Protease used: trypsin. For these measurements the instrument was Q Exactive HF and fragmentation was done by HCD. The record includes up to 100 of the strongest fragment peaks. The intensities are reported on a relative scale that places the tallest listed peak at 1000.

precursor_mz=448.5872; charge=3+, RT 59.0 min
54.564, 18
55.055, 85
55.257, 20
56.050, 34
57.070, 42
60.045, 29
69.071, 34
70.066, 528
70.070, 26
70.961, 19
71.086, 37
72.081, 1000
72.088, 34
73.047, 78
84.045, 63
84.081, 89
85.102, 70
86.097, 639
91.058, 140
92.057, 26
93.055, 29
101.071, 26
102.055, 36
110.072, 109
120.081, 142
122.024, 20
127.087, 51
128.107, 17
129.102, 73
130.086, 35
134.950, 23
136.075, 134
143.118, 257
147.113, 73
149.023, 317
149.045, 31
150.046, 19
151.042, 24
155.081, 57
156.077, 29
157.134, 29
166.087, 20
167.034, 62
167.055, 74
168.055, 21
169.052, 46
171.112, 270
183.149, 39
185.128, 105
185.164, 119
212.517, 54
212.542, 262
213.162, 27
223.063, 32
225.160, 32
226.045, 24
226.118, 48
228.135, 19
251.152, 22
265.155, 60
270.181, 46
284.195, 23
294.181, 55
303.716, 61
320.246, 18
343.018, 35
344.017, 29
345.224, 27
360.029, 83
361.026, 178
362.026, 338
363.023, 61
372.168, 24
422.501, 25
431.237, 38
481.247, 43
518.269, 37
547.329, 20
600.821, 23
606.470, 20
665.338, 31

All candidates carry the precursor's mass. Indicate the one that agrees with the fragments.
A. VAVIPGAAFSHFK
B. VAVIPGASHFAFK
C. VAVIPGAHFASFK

It's A: VAVIPGAAFSHFK. For the b and y ions, the match counts are 8 for A, 5 for B and 5 for C.

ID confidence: 99%
What each peak is:
mz,ion
147.11,y1
294.18,y2
431.24,y3
518.27,y4
665.34,y5
481.25,y9++
171.11,b2
270.18,b3
129.10,y1-H2O
130.09,y1-NH3
143.12,a2
127.09,internal-PG-CO
155.08,internal-PG
226.12,internal-PGA
284.20,internal-AVI
372.17,internal-FSH
60.05,S immonium
70.07,P immonium
72.08,V immonium
84.08,K-NH3 immonium
86.10,L/I immonium
110.07,H immonium
120.08,F immonium